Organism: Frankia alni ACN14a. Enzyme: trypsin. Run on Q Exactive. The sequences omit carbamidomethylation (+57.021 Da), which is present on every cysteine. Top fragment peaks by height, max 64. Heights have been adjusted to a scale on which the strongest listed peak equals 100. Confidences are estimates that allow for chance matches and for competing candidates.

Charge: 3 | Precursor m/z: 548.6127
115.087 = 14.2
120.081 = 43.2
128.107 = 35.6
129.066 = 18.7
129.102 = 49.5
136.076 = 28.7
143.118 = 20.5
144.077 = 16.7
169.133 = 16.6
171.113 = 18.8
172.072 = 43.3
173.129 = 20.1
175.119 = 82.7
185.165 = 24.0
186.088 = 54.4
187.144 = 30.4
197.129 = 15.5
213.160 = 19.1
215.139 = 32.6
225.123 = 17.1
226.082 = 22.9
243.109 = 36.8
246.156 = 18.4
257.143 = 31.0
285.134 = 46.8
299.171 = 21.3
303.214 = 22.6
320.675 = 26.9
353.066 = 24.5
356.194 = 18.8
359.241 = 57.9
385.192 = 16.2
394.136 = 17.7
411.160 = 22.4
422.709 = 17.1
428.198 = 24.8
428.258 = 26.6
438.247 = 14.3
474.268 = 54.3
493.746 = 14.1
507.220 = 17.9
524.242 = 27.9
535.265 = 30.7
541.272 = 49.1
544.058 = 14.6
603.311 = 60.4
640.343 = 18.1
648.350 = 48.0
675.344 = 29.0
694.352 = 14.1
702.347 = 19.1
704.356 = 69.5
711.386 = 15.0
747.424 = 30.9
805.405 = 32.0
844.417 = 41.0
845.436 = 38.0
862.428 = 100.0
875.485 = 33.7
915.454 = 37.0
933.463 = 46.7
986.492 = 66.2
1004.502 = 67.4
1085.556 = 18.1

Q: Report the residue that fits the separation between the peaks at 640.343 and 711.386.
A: gap=71.043; residue=alanine (A); residue mass=71.037

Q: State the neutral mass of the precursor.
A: With 1.00728 as the proton mass, (m/z − 1.00728) × 3 = 1642.816 Da.

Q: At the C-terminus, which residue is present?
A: R (arginine).

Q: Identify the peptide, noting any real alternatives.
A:
1) NGAGQIVAAGTTEDLAR, 0.90

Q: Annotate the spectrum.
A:
129.066,int. GA
143.118,int. VA-CO
144.077,a2
171.113,int. VA
172.072,b2
175.119,y1
185.165,int. IV-CO
186.088,int. GQ
213.160,int. IV
226.082,b3-NH3
243.109,b3
246.156,y2
299.171,int. GQI
359.241,y3
411.160,b5-NH3
422.709,y8-H2O++
474.268,y4
493.746,y10-H2O++
524.242,b6-NH3
541.272,b6
603.311,y5
640.343,b7
694.352,b8-NH3
704.356,y6
711.386,b8
805.405,y7
844.417,y8-H2O
862.428,y8
915.454,y9-H2O
933.463,y9
986.492,y10-H2O
1004.502,y10
1085.556,y11-H2O

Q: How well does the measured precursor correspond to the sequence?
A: Compared with the calculated m/z (548.6164), the error amounts to -6.8 ppm.

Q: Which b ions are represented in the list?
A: b2, b3, b6, b7 and b8.

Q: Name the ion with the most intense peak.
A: The ion y8 gives the peak at m/z 862.428; it corresponds to the last 8 residues (GTTEDLAR), charge 1+.